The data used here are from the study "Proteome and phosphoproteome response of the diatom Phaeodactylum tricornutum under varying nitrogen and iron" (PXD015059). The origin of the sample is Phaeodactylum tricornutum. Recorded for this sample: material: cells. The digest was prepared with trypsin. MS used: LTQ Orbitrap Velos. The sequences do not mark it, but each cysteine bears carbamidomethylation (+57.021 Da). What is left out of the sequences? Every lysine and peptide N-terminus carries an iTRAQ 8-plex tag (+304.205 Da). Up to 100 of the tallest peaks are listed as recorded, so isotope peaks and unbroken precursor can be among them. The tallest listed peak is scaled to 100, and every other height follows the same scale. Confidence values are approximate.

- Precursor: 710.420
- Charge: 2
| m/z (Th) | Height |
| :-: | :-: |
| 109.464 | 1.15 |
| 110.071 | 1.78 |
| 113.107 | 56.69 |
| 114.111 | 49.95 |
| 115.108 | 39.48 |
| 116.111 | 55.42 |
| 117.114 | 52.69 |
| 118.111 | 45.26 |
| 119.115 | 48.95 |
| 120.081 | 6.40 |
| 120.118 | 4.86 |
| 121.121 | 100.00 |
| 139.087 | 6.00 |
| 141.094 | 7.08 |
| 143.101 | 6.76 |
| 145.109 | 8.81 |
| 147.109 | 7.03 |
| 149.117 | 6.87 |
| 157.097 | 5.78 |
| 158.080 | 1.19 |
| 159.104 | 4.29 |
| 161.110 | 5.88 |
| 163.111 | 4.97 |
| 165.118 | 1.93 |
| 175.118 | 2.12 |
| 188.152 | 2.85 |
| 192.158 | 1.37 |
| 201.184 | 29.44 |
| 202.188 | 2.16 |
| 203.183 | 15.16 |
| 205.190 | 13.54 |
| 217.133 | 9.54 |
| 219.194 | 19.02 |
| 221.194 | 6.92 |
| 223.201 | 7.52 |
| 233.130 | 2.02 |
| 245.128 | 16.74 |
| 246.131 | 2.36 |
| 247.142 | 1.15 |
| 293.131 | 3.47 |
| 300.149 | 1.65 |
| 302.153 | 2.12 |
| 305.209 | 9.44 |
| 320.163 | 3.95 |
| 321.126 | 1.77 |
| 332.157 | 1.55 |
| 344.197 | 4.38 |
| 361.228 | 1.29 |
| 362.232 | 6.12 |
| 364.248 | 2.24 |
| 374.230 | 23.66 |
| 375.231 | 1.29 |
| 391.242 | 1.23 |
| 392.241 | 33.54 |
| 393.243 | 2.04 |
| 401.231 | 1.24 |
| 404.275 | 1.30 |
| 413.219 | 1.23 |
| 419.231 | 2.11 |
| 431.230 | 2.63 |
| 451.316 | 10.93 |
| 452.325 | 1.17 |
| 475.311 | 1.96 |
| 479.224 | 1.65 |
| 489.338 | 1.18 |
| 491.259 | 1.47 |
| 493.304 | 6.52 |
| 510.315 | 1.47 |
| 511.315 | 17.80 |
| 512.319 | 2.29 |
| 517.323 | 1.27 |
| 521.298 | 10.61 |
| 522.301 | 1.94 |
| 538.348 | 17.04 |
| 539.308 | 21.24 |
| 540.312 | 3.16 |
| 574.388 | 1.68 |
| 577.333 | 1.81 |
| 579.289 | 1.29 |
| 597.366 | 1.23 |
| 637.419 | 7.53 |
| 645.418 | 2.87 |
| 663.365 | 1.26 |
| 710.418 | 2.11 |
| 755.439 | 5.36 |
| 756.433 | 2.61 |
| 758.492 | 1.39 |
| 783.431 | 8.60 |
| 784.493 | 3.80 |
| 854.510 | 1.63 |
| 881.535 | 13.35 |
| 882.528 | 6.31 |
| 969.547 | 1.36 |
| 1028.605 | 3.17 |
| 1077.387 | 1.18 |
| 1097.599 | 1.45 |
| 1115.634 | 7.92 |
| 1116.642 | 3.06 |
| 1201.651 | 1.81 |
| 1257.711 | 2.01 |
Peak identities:
| m/z | ion |
|---|---|
| 451.316 | y1 |
| 538.348 | y2 |
| 637.419 | y3 |
| 784.493 | y4 |
| 881.535 | y5 |
| 1028.605 | y6 |
| 392.241 | b1 |
| 539.308 | b2 |
| 783.431 | b4 |
| 969.547 | b6 |
| 521.298 | b2-H2O |
| 364.248 | a1 |
| 511.315 | a2 |
| 755.439 | a4 |
| 344.197 | int. PFV |
| 431.230 | int. PFVS |
| 305.209 | intact tag |
| 113.107 | reporter |
| 114.111 | reporter |
| 115.108 | reporter |
| 116.111 | reporter |
| 117.114 | reporter |
| 118.111 | reporter |
| 119.115 | reporter |
| 120.118 | reporter |
| 121.121 | reporter |
| 393.243 | b1 13C |
| 512.319 | a2 13C |
| 522.301 | b2-H2O 13C |
| 540.312 | b2 13C |
Best match: SFPFVSK
Assignment confidence: confident, 99%
Close rivals: none
Modified residues: only the fixed ones | Formula: C54[13C]14H106N14[15N]2O16 | Theoretical neutral mass: 1418.8383 Da | Share of listed intensity explained: 67% | Taxon: Phaeodactylum tricornutum | Precursor neutral mass: 1418.825 Da